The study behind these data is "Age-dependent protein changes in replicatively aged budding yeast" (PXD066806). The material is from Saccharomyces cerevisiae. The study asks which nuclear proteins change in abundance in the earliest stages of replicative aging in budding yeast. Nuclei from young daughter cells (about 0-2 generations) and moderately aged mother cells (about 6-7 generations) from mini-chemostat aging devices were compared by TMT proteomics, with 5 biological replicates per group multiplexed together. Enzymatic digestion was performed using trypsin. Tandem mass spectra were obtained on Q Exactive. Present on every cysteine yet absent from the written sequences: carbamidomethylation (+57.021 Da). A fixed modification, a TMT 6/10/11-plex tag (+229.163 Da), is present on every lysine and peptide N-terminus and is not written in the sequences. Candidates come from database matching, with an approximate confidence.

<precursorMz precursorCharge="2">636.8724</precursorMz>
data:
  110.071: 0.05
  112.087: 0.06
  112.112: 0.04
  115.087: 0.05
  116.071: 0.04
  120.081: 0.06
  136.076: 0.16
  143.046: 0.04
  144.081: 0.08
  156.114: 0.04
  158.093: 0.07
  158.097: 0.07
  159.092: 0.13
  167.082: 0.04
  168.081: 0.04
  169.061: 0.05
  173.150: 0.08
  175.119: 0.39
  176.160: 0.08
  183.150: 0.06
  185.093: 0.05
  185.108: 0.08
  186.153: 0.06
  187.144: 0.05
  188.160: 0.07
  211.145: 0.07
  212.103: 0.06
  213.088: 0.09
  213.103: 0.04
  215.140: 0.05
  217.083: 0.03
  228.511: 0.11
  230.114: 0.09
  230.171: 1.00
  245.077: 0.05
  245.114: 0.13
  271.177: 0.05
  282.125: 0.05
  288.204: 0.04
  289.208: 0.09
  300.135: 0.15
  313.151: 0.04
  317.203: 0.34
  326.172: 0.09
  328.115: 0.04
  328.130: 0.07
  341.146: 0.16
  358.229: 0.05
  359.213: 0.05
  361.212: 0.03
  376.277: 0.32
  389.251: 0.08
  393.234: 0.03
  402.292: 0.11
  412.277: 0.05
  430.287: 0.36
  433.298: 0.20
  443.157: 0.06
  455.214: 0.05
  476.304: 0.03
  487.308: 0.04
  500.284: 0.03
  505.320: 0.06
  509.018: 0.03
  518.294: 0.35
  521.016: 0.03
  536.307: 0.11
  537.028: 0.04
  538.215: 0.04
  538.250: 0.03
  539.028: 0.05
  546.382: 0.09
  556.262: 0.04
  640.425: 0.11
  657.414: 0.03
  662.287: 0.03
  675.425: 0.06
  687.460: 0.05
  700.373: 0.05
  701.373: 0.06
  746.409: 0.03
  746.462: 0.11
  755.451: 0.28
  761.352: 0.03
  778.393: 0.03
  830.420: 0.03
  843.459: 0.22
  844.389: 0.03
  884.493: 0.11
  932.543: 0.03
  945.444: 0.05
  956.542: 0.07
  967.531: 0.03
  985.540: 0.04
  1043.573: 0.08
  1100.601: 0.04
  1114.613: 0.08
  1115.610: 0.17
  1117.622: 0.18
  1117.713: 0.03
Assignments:
112.087: immonium R-NH3
158.093: y_1-NH3
175.119: y_1
230.171: cleaved tag
271.177: y_2-NH3
288.204: y_2
289.208: a_1
317.203: b_1
326.172: internal PID
389.251: y_3
402.292: a_2
412.277: b_2-H2O
430.287: b_2
455.214: internal PIDE
500.284: y_4-H2O
518.294: y_4
556.262: internal PIDET
640.425: b_4
746.409: y_6
755.451: b_5
843.459: y_7
884.493: b_6
956.542: y_8
967.531: b_7-H2O
985.540: b_7
Leading candidate: SLPIDETLR
ID confidence: 0.99
Alternative assignments: none found
Elemental formula: C53[13C]4H98N13[15N]O18
Calculated monoisotopic mass: 1271.7288 Da
Precursor error: +1.1 ppm
Intensity explained: 45%
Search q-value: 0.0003
Source protein: E3 ubiquitin-protein ligase PEP5 (PEP5, P12868)
Residues: 557-565
Observed mass: 1271.730 Da